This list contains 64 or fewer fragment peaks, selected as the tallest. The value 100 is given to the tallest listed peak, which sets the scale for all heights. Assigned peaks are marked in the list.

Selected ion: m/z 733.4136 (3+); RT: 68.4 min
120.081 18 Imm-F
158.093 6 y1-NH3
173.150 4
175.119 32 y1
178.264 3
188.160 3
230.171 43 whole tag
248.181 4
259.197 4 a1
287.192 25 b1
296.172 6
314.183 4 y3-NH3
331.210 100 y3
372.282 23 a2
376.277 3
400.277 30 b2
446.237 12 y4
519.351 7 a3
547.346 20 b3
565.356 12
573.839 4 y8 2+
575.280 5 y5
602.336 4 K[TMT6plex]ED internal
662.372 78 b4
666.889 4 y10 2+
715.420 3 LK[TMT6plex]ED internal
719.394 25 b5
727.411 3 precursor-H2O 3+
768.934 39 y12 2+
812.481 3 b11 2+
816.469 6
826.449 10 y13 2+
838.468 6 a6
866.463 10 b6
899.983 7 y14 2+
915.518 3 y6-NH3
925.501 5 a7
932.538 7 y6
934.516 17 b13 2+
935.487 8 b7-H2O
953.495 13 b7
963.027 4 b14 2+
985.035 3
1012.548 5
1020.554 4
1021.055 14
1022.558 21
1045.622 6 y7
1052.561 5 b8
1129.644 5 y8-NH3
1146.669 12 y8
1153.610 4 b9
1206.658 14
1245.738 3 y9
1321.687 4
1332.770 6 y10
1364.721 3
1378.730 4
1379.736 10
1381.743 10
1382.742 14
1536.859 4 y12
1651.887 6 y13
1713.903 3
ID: [TMT6plex]-GIFN[Deamidated]GFSVTLK[TMT6plex]EDGVR, very strong, 99%
Mods: a TMT 6/10/11-plex tag on the N-terminus, deamidation on N4 and a TMT 6/10/11-plex tag on K11 | Formula: C94[13C]8H162N22[15N]2O29 | Calculated mass: 2197.2149 Da | Error: +1.9 ppm | Explained intensity: 81% | Cleavages seen: 15 of 15 | Observed mass: 2197.219 Da | Order taken from the database: none

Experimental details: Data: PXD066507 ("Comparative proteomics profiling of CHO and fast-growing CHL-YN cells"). The sample analysed here came from Cricetulus griseus. The sample: tmt channels: CHO-K1-IgG cells, CHL-YN-IgG cells, lung tissue (triplicates); fraction: 24. Protease: trypsin. Acquired on Orbitrap Fusion Lumos with HCD.